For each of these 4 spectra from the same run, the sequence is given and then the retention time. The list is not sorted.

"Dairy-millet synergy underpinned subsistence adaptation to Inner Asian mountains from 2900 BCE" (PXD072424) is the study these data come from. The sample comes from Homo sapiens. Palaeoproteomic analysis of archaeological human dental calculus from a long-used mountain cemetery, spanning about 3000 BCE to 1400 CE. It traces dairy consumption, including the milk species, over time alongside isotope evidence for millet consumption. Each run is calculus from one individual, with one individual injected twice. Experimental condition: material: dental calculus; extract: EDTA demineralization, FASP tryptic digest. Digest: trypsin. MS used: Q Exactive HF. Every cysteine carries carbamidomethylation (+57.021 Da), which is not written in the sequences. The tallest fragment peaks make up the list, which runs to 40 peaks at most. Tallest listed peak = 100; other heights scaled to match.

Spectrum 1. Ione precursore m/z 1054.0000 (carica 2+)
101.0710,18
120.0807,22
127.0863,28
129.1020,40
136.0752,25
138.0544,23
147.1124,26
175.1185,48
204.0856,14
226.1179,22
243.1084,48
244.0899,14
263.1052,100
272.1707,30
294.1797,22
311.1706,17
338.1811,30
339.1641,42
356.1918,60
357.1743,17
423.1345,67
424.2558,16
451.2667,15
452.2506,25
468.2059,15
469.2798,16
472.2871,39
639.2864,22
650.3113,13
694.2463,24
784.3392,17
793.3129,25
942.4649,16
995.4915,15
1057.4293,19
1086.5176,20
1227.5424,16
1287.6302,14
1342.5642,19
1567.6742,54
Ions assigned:
101.0710 → a1
120.0807 → Imm-F
129.1020 → y1-H2O
147.1124 → y1
226.1179 → internal-PQ
243.1084 → b2
244.0899 → internal-QN[Deamidated]
294.1797 → y2
338.1811 → b3-H2O
339.1641 → b3-NH3
356.1918 → b3
451.2667 → b4-H2O
452.2506 → b4-NH3
469.2798 → b4
784.3392 → y14²⁺
1057.4293 → y9
1227.5424 → y11
1342.5642 → y12
1567.6742 → y14
Best candidate: QNLLAPQN[Deamidated]AVSSEETN[Deamidated]DFK
Estimated confidence: confident, 98%
Other candidates: nothing close
Recorded at 41.6 min

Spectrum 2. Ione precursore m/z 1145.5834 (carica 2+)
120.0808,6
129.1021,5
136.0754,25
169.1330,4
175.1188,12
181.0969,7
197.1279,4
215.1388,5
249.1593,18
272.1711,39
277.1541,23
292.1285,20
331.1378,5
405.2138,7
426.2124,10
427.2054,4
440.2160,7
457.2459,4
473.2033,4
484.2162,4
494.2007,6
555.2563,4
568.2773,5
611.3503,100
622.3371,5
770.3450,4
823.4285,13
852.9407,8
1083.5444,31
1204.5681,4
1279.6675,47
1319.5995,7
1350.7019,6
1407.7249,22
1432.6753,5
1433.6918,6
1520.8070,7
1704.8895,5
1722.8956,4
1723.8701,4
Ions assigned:
136.0754 → Imm-Y
169.1330 → internal-PV-CO
175.1188 → y1
197.1279 → internal-PV
249.1593 → a2
272.1711 → y2
277.1541 → b2
292.1285 → internal-YQ
331.1378 → internal-QW[Oxidation]
405.2138 → internal-LYQ
440.2160 → b3
457.2459 → internal-PVPY
473.2033 → internal-PYPD
494.2007 → internal-YQW[Oxidation]
568.2773 → b4
611.3503 → y5
770.3450 → b5
823.4285 → y7
852.9407 → y15-H2O²⁺
1083.5444 → y9
1279.6675 → y11
1350.7019 → y12
1407.7249 → y13
1520.8070 → y14
1722.8956 → y15
Best candidate: YLYQW[Oxidation]LGAPVPYPDPLEPR
Estimated confidence: probable, 90%
Other candidates: nothing close
Recorded at 57.5 min

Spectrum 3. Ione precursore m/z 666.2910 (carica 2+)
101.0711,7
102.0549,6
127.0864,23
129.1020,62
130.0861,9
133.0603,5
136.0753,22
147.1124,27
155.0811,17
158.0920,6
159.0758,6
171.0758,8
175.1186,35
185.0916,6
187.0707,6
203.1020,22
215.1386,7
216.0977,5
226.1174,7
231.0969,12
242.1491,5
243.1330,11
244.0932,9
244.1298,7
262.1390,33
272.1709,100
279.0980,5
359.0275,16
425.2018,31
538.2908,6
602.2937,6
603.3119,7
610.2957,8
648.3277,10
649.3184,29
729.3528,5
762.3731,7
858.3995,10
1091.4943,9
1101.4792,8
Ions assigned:
101.0711 → Imm-Q
102.0549 → Imm-E
158.0920 → y1-NH3
175.1186 → y1
203.1020 → a2
231.0969 → b2
272.1709 → y2
729.3528 → y6
858.3995 → y7
1101.4792 → y9
Best candidate: TEDQEDQVDPR
Estimated confidence: confident, 99%
Other candidates: nothing close
Recorded at 21.1 min

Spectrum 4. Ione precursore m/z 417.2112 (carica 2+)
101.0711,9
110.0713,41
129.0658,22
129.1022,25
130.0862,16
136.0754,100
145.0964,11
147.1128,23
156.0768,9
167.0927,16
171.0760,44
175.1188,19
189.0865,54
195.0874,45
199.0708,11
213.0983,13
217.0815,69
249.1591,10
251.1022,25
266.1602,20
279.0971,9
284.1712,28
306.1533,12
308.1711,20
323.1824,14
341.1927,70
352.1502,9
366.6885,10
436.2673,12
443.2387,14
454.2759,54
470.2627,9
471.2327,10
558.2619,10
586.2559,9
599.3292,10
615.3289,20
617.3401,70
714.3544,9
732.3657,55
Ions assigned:
110.0713 → Imm-H
129.1022 → y1-H2O
130.0862 → y1-NH3
136.0754 → Imm-Y
147.1128 → y1
167.0927 → internal-GH-CO
189.0865 → a2
195.0874 → internal-GH
199.0708 → b2-H2O
217.0815 → b2
251.1022 → internal-N[Deamidated]Y-CO
266.1602 → y2-H2O
279.0971 → internal-N[Deamidated]Y
284.1712 → y2
308.1711 → internal-IGH
323.1824 → y3-H2O
341.1927 → y3
352.1502 → a3
366.6885 → y6²⁺
436.2673 → y4-H2O
454.2759 → y4
471.2327 → internal-YIGH
617.3401 → y5
732.3657 → y6
Best candidate: TN[Deamidated]YIGHK
Estimated confidence: confident, 99%
Other candidates: nothing close
Recorded at 18.9 min